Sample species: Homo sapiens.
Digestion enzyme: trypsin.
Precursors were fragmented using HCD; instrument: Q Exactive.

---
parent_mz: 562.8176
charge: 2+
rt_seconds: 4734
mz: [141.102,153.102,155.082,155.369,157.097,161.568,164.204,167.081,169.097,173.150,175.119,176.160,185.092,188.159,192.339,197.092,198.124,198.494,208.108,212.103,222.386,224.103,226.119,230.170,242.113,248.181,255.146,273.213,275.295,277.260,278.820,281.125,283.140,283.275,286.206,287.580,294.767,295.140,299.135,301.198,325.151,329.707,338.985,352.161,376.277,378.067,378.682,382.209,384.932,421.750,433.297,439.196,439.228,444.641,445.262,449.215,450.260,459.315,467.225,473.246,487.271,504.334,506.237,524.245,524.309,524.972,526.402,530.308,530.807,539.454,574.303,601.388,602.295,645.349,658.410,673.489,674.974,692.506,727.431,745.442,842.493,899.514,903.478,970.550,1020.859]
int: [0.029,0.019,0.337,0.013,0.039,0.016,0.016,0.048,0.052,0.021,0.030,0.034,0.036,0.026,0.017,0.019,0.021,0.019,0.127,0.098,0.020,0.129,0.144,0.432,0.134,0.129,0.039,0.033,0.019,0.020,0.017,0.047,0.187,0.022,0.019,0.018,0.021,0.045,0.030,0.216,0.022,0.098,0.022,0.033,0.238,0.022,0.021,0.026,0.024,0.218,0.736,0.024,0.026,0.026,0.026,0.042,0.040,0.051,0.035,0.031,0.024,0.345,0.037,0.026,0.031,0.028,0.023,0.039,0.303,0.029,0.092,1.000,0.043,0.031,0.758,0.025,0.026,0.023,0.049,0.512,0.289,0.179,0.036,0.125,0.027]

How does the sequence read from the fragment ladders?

At charge 2+, a precursor m/z of 562.8176 gives a neutral mass of 1123.621 Da.

y series (read from the C-terminus; start 19.018, water plus a proton):
y1 376.277: +357.259 = K(+229.16)
y2 433.297: +57.020 = G
y3 504.334: +71.037 = A
y4 601.388: +97.054 = P
y5 658.410: +57.022 = G
y6 745.442: +87.032 = S
y7 842.493: +97.051 = P
y8 899.514: +57.021 = G
y9 970.550: +71.036 = A
How far from the last y ion to MH+? 154.08 = perhaps G + P (order unknown)

Reading the b ions from the N-terminus, with a proton (1.007) as the start:
b2 155.082: +154.075 = perhaps G + P (order unknown)
b3 226.119: +71.037 = A
b4 283.140: +57.021 = G
b6 467.225: +184.085 = perhaps P + S (order unknown)
b7 524.245: +57.020 = G

Combined: {154.075}AGPSGPAGK(tmt). These steps give only the mass of each gap.

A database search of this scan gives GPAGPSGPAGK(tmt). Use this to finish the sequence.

Gap 154.075 -> GP (154.074)
Its calculated mass is 1123.619 Da, and the precursor gives 1123.621.

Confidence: secure
Peak assignments:
* 376.277 = y1
* 433.297 = y2
* 504.334 = y3
* 601.388 = y4
* 658.410 = y5
* 329.707 = y5(2+)
* 745.442 = y6
* 842.493 = y7
* 421.750 = y7(2+)
* 899.514 = y8
* 450.260 = y8(2+)
* 970.550 = y9
* 155.082 = b2
* 226.119 = b3
* 283.140 = b4
* 467.225 = b6
* 524.245 = b7
* 727.431 = y6-H2O
* 208.108 = b3-H2O
* 449.215 = b6-H2O
* 506.237 = b7-H2O
* 198.124 = a3
* 255.146 = a4
* 439.228 = a6
* 141.102 = internal-PA-CO
* 157.097 = internal-PS-CO
* 167.081 = internal-PS-H2O
* 169.097 = internal-PA
* 185.092 = internal-PS
* 224.103 = internal-GPS-H2O
* 242.113 = internal-GPS
* 299.135 = internal-GPSG
* 230.170 = cleaved tag